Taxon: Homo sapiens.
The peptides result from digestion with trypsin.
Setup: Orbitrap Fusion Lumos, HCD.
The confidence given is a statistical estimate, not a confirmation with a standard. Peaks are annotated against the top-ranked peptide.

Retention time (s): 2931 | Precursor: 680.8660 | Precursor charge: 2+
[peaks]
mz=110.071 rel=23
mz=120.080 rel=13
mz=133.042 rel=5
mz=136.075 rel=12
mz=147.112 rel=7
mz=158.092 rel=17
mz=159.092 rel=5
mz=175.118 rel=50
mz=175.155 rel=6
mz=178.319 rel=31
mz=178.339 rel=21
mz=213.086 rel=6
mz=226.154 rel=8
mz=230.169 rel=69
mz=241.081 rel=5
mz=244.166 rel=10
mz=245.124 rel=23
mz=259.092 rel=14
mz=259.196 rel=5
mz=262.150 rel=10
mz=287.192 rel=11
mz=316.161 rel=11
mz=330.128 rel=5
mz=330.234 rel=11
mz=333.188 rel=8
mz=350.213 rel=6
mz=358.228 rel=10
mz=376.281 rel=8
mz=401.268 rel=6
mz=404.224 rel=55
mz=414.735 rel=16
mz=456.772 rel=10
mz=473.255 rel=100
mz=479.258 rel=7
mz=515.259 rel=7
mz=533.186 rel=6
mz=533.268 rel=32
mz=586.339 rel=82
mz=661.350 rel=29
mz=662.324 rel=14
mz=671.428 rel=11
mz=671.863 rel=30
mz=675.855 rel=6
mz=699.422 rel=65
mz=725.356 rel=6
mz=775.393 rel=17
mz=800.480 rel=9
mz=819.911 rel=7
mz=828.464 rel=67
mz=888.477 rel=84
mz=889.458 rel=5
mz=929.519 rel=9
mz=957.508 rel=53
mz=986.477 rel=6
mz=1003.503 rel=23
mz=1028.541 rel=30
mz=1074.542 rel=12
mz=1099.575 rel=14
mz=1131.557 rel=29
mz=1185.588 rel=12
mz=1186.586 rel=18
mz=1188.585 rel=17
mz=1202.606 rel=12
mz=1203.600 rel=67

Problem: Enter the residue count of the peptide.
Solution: It contains 11 residues.

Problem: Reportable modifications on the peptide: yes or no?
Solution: Yes, this peptide carries a TMT 6/10/11-plex tag on the N-terminus.

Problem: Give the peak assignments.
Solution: 175.118 (y1+), 262.150 (y2+), 333.188 (y3+), 404.224 (y4+), 533.268 (y5+), 775.393 (y7+), 888.477 (y8+), 1003.503 (y9+), 1074.542 (y10+), 287.192 (b1+), 358.228 (b2+), 473.255 (b3+), 586.339 (b4+), 699.422 (b5+), 828.464 (b6+), 957.508 (b7+), 1028.541 (b8+), 1099.575 (b9+), 158.092 (y1-NH3+), 245.124 (y2-NH3+), 316.161 (y3-NH3+), 515.259 (y5-H2O+), 986.477 (y9-NH3+), 259.196 (a1+), 330.234 (a2+), 671.428 (a5+), 671.863 (parent-H2O++), 241.081 (EE-H2O internal), 259.092 (EE internal), 330.128 (EEA internal), 230.169 (tag ion)

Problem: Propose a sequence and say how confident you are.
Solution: (tmt)-GADLIEEAASR (near certain)

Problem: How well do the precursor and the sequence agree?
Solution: The error is -1.7 ppm relative to the theoretical m/z of 680.8671.

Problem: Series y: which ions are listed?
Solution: y1, y2, y3, y4, y5, y7, y8, y9 and y10.

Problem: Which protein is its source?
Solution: A-kinase anchor protein 13 (AKAP13, Q12802), residues 1244 to 1254.

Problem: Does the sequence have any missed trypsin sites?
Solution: Zero.